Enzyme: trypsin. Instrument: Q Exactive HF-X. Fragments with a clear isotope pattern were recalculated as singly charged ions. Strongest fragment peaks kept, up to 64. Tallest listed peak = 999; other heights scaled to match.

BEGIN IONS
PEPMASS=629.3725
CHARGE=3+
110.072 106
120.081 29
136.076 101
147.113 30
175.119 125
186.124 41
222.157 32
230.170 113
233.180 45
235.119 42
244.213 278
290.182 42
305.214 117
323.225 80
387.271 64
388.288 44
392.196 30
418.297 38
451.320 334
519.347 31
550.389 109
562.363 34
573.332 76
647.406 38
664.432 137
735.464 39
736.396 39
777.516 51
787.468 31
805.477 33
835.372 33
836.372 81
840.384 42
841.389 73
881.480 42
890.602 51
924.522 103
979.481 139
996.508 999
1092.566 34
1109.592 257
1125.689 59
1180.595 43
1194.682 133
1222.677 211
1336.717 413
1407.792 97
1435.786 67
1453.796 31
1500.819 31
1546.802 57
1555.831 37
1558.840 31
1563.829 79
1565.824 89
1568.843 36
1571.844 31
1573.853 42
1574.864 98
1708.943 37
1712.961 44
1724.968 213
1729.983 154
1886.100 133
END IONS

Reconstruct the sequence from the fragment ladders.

The neutral mass of the precursor (m/z 629.3725, 3+) is 1885.096 Da.

y ions in order from the C-terminus, measured from water plus a proton (19.018):
y1 451.320: +432.302 = K(+304.21)
y2 550.389: +99.069 = V
y3 664.432: +114.043 = N
y4 777.516: +113.084 = L/I
y5 890.602: +113.086 = L/I
Whole peptide (MH+) minus the last y ion: 995.50 = an unread stretch

Beginning at a proton (1.007), read the b ions from the N-terminus:
b 881.480: +880.473 = an unread stretch
b 996.508: +115.028 = D
b 1109.592: +113.084 = L/I
b 1222.677: +113.085 = L/I
b 1336.717: +114.040 = N
b 1435.786: +99.069 = V
Taking water and the last b ion from MH+ leaves 432.31 = K(+304.21)

From these steps alone: <gap 880.473>DLLNVK[TMTpro]. L = Leu or Ile.

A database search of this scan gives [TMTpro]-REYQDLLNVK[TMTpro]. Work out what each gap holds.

Gap 880.473 -> [TMTpro]-REYQ (880.473)
Calculated mass 1885.092 Da; observed 1885.096 Da.

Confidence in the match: secure
Fragment annotation: 996.508 -> b5, 1336.717 -> b8, 451.320 -> y1, 1109.592 -> b6, 1222.677 -> b7, 979.481 -> b5-NH3, 664.432 -> y3, 1194.682 -> a7, 1886.100 -> parent, 305.214 -> intact tag, 550.389 -> y2, 136.076 -> imm Y, 1407.792 -> y9-H2O, 573.332 -> b2-NH3, 1435.786 -> b9, 777.516 -> y4, 890.602 -> y5, 881.480 -> b4, 736.396 -> b3-NH3, 647.406 -> y3-NH3, 562.363 -> a2, 1092.566 -> b6-NH3